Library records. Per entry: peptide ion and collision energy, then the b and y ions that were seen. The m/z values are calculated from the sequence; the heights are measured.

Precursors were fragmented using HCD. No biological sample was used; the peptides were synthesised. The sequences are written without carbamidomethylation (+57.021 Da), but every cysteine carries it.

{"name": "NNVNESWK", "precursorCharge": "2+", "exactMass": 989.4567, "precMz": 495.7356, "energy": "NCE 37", "ms2": [[147.113, 679, "y1"], [229.093, 909, "b2"], [328.162, 180, "b3"], [333.192, 799, "y2"], [420.224, 779, "y3"], [549.267, 380, "y4"], [663.310, 999, "y5"], [762.378, 529, "y6"]]}

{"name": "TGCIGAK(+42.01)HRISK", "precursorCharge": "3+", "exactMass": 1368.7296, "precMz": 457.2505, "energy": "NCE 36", "ms2": [[147.113, 300, "y1"], [159.076, 340, "b2"], [234.145, 200, "y2"], [319.107, 240, "b3"], [320.698, 40, "y5^2+"], [441.269, 160, "y7^2+"], [469.780, 999, "y8^2+"], [503.330, 250, "y4"], [526.322, 410, "y9^2+"], [606.338, 170, "y10^2+"], [634.848, 300, "y11^2+"], [640.389, 559, "y5"], [810.494, 380, "y6"], [881.532, 130, "y7"], [938.553, 829, "y8"], [1051.637, 190, "y9"]]}

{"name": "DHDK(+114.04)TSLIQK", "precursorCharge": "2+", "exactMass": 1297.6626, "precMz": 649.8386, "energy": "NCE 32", "ms2": [[147.113, 370, "y1"], [253.093, 999, "b2"], [275.171, 519, "y2"], [368.120, 280, "b3"], [388.255, 240, "y3"], [456.215, 90, "b7^2+"], [501.340, 70, "y4"], [512.757, 60, "b8^2+"], [523.796, 10, "y8^2+"], [576.786, 30, "b9^2+"], [588.372, 140, "y5"], [592.325, 400, "y9^2+"], [610.258, 200, "b4"], [689.419, 220, "y6"], [711.306, 150, "b5"], [798.338, 140, "b6"], [911.422, 699, "b7"], [931.557, 200, "y7"], [1024.506, 599, "b8"], [1046.584, 529, "y8"], [1152.564, 140, "b9"]]}

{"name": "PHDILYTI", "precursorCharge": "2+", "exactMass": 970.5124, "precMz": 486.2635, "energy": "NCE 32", "ms2": [[132.102, 999, "y1"], [233.150, 849, "y2"], [235.119, 539, "b2"], [350.146, 759, "b3"], [420.716, 70, "b7^2+"], [463.230, 839, "b4"], [576.314, 889, "b5"], [739.377, 490, "b6"], [840.425, 110, "b7"]]}

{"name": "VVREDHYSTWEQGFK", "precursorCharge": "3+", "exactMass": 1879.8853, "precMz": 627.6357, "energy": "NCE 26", "ms2": [[147.113, 139, "y1"], [294.181, 55, "y2"], [351.203, 111, "y3"], [368.690, 833, "b6^2+"], [448.219, 28, "y7^2+"], [450.222, 611, "b7^2+"], [479.261, 139, "y4"], [484.288, 55, "b4"], [493.738, 527, "b8^2+"], [544.262, 111, "b9^2+"], [573.267, 111, "y9^2+"], [599.315, 278, "b5"], [608.304, 166, "y5"], [637.302, 83, "b10^2+"], [641.796, 111, "y10^2+"], [699.310, 55, "y11^2+"], [701.823, 194, "b11^2+"], [736.374, 860, "b6"], [765.852, 83, "b12^2+"], [794.383, 583, "y6"], [841.882, 55, "y13^2+"], [867.897, 55, "b14^2+"], [895.431, 472, "y7"], [899.437, 55, "b7"], [982.463, 999, "y8"], [1145.526, 250, "y9"]]}

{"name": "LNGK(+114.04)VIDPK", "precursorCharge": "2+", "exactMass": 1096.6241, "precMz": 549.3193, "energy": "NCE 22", "ms2": [[147.113, 40, "y1"], [228.134, 130, "b2"], [244.166, 999, "y2"], [285.156, 20, "b3"], [359.193, 120, "y3"], [435.756, 50, "y7^2+"], [472.277, 30, "y4"], [492.777, 100, "y8^2+"], [527.294, 60, "b4"], [571.345, 60, "y5"], [626.362, 80, "b5"], [739.446, 120, "b6"], [813.483, 30, "y6"], [854.473, 809, "b7"], [870.504, 230, "y7"], [984.547, 40, "y8"]]}

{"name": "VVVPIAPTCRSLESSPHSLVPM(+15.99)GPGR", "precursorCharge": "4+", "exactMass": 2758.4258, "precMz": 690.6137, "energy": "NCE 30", "ms2": [[175.119, 40, "y1"], [199.144, 837, "b2"], [298.213, 135, "b3"], [315.655, 54, "y6^2+"], [365.189, 67, "y7^2+"], [386.215, 13, "y4"], [533.777, 27, "y10^2+"], [582.303, 108, "y11^2+"], [630.303, 419, "y6"], [669.335, 67, "y13^2+"], [727.690, 203, "y20^3+"], [729.371, 81, "y7"], [751.369, 324, "y21^3+"], [789.063, 122, "y22^3+"], [790.398, 40, "y15^2+"], [821.414, 999, "y23^3+"], [842.455, 67, "y8"], [843.438, 40, "b24^3+"], [854.437, 189, "y24^3+"], [929.487, 135, "y9"], [1091.031, 81, "y20^2+"], [1126.549, 81, "y21^2+"]]}

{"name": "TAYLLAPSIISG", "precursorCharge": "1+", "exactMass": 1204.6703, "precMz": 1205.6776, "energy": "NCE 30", "ms2": [[173.092, 70, "b2"], [276.155, 50, "y3"], [336.155, 719, "b3"], [389.239, 30, "y4"], [449.239, 579, "b4"], [562.324, 440, "b5"], [573.324, 999, "y6"], [633.361, 390, "b6"], [644.361, 290, "y7"], [730.413, 30, "b7"], [757.445, 20, "y8"], [817.445, 80, "b8"], [930.529, 40, "b9"]]}

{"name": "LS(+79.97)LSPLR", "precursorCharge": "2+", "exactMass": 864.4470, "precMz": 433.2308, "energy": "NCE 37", "ms2": [[175.119, 789, "y1"], [236.648, 50, "y4^2+"], [281.090, 60, "b2"], [288.203, 100, "y2"], [385.256, 909, "y3"], [472.288, 999, "y4"], [585.372, 519, "y5"], [752.370, 40, "y6"]]}

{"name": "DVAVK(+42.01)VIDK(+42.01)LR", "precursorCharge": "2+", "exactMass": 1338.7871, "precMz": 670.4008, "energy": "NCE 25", "ms2": [[175.119, 280, "y1"], [215.103, 260, "b2"], [286.140, 729, "b3"], [288.203, 140, "y2"], [385.208, 390, "b4"], [458.309, 130, "y3"], [478.300, 310, "y7^2+"], [527.835, 559, "y8^2+"], [555.314, 400, "b5"], [563.353, 589, "y9^2+"], [573.336, 440, "y4"], [612.887, 10, "y10^2+"], [654.382, 300, "b6"], [686.420, 789, "y5"], [767.466, 120, "b7"], [785.488, 969, "y6"], [882.493, 30, "b8"], [955.594, 999, "y7"], [1052.599, 80, "b9"], [1054.662, 250, "y8"], [1125.699, 150, "y9"], [1165.683, 90, "b10"]]}